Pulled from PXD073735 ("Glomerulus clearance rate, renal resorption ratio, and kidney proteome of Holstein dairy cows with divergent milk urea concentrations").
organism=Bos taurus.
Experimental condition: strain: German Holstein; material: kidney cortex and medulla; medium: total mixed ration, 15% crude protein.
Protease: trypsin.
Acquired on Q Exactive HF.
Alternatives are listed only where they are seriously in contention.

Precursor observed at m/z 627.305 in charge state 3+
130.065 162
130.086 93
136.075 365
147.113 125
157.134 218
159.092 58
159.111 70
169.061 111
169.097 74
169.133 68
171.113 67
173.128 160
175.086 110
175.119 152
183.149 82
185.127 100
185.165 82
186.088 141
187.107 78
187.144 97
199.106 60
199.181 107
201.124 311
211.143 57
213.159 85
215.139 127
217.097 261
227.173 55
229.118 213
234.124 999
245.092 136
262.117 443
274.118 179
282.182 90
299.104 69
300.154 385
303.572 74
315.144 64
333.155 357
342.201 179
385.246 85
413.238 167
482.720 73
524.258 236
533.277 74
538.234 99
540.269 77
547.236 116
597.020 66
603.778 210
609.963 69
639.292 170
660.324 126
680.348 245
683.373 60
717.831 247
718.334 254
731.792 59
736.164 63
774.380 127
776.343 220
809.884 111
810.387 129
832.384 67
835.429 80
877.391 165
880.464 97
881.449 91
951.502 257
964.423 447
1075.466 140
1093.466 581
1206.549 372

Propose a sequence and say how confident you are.
- NFAIDIIESTHDYWR, probability 0.99

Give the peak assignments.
{"a2": 234.124, "y8": 1093.466, "y7": 964.423, "b2": 262.117, "internal-AID": 300.154, "y9": 1206.549, "Imm-Y": 136.075, "b3": 333.155, "internal-ID-CO": 201.124, "y11^2 iso1": 718.334, "y11^2": 717.831, "y3": 524.258, "y5": 776.343, "internal-AI-CO": 157.134, "internal-ID": 229.118, "y9^2": 603.778, "internal-IDI": 342.201, "y4": 639.292, "internal-AIDI": 413.238, "y6": 877.391, "y1": 175.119, "y8-H2O": 1075.466, "b2-NH3": 245.092, "y13^2 iso1": 810.387, "y12^2": 774.380, "y10^2": 660.324, "y8^2": 547.236, "y13^2": 809.884, "internal-II-CO": 199.181, "internal-AI": 185.127, "y8-H2O^2": 538.234, "y7^2": 482.720, "b3-H2O": 315.144, "Imm-W": 159.092, "internal-II": 227.173}

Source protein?
Inorganic pyrophosphatase (PPA1, P37980), residues 214 to 228.

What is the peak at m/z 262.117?
The peak at m/z 262.117 is the ion b2, which here means the first 2 residues (NF), charge 1+.

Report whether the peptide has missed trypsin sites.
No missed sites.